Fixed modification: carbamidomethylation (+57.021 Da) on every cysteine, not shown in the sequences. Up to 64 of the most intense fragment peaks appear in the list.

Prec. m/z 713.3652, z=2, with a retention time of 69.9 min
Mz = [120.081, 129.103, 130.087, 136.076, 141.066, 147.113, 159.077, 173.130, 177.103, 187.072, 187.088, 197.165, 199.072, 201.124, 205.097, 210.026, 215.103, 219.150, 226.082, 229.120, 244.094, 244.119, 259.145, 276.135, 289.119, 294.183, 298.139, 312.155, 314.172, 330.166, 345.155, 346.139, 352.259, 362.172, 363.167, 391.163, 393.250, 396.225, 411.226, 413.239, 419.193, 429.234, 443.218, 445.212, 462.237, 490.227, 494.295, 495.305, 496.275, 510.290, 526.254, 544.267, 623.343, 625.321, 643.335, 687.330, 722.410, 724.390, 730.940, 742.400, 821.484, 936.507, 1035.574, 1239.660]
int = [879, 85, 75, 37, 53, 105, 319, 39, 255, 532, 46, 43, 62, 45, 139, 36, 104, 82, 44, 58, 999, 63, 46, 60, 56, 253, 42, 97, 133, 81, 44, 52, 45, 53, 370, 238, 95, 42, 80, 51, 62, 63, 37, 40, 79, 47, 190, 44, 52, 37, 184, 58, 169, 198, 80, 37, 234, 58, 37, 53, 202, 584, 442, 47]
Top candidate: DAGFVDVVETVFK, confident, 99%
Modified residues: none | Molecular formula: C66H100N14O21 | Calculated mass: 1424.7187 Da | Intensity explained: 81% | Backbone bonds with an ion: 11 of 12 | Protein match: Methyltransferase (FUG_LOCUS397548, A0A679NW68) | Residues: 239-251 | Protein's organism: Gibberella zeae | Precursor neutral mass: 1424.716 Da | Order not fixed by the main ion series: D1-A2
Ions assigned: y1 +K at 147.11; y2 +F at 294.18; y3 +V at 393.25; y4 +T at 494.30; y5 +E at 623.34; y6 +V at 722.41; y7 +V at 821.48; y8 +D at 936.51; y9 +V at 1035.57; y11 +GF at 1239.66; b2 +DA at 187.07; b3 +G at 244.09; b4 +F at 391.16; b5 +V at 490.23; y1-H2O at 129.10; y1-NH3 at 130.09; b3-H2O at 226.08; a2 at 159.08; a4 at 363.17; a5 at 462.24; int(TV-CO) at 173.13; int(GF-CO) at 177.10; int(TV) at 201.12; int(GF) at 205.10; int(VD) at 215.10; int(VE) at 229.12; int(AGF) at 276.14; int(VET-H2O) at 312.16; int(VDV) at 314.17; int(VET) at 330.17; int(FVD) at 362.17; int(VDVV) at 413.24; int(GFVD) at 419.19; int(VVET) at 429.23; int(DVVE) at 443.22; Imm-F at 120.08

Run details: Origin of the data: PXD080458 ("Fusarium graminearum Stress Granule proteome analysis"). Organism: Fusarium graminearum. Experimental condition: extract: stress granule-enriched fraction. Protease used: trypsin. These spectra were measured on Q Exactive.